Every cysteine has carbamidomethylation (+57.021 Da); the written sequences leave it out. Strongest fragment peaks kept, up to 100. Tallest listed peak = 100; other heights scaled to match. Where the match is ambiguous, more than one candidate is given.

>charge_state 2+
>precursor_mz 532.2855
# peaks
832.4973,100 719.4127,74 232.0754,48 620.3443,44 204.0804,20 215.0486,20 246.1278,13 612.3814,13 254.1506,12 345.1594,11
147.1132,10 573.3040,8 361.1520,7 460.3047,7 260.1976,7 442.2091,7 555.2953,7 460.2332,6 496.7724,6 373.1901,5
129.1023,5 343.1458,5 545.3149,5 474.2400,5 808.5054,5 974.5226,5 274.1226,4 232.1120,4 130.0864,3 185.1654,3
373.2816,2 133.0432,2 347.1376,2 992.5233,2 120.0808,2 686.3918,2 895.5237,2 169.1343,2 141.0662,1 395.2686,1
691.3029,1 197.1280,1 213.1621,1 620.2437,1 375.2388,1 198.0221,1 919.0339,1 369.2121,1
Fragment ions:
* 832.4973 = y7
* 719.4127 = y6
* 232.0754 = b2
* 620.3443 = y5
* 204.0804 = a2
* 246.1278 = CL-CO internal
* 345.1594 = b3
* 147.1132 = y1
* 361.1520 = CSL internal
* 260.1976 = y2
* 496.7724 = y8^2
* 373.1901 = CLV internal
* 129.1023 = y1-H2O
* 343.1458 = CSL-H2O internal
* 474.2400 = CSLI internal
* 974.5226 = y8-H2O
* 274.1226 = CL internal
* 130.0864 = y1-NH3
* 185.1654 = LV-CO internal
* 373.2816 = y3
* 133.0432 = imm. C(cam)
* 347.1376 = VCS internal
* 992.5233 = y8
* 213.1621 = LV internal
Candidates, best first:
1. ACLVCSLIK	99%
Modifications: only the fixed ones
Calculated mass: 1062.5566 Da
Precursor error: -0.1 ppm
Cleavages seen: 7 of 8
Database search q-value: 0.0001
Observed mass: 1062.556 Da

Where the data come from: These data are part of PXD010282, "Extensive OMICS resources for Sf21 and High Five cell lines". The study's record names Spodoptera frugiperda and Trichoplusia ni. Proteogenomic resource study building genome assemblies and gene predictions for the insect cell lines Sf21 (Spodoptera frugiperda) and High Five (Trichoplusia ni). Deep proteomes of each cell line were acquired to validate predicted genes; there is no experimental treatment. Sample details: strain: High Five; material: cells; extract: tryptic peptides, high pH reversed-phase prefractionated; method: MaxQuant Andromeda peak list, HCD FTMS. Proteins were subjected to digestion with trypsin. Peaks come from MaxQuant's processed lists, in which most multiply charged fragments are given as 1+.